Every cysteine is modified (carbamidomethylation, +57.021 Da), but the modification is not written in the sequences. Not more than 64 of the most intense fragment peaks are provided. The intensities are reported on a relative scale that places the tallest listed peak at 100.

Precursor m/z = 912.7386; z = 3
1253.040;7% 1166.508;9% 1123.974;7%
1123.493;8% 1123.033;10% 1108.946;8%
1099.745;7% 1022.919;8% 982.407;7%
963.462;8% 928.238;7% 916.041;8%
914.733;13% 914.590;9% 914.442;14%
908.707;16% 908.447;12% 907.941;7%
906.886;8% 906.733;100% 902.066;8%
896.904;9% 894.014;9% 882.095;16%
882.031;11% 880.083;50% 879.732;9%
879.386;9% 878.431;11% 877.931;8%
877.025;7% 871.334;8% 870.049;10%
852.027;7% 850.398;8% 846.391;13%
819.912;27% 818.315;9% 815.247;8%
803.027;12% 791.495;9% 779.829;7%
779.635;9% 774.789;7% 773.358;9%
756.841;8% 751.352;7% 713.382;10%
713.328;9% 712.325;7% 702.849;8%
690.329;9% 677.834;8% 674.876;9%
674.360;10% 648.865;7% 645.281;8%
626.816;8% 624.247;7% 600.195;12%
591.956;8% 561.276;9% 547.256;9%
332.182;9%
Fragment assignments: y12++ at 677.83, y15++ +GAR at 819.91, y18++ +ATD at 963.46, b21++ at 1123.49, precursor-H3PO4+++ at 880.08, precursor-H2O+++ at 906.73
Likeliest peptide: EAEKS(ph)GEATDGARPQALPEPMQESK
ID confidence: 0.55

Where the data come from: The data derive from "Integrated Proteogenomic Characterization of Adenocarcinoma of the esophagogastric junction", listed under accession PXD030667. Taxon: Homo sapiens. The sample was digested using trypsin. Analysis was carried out on autoflex.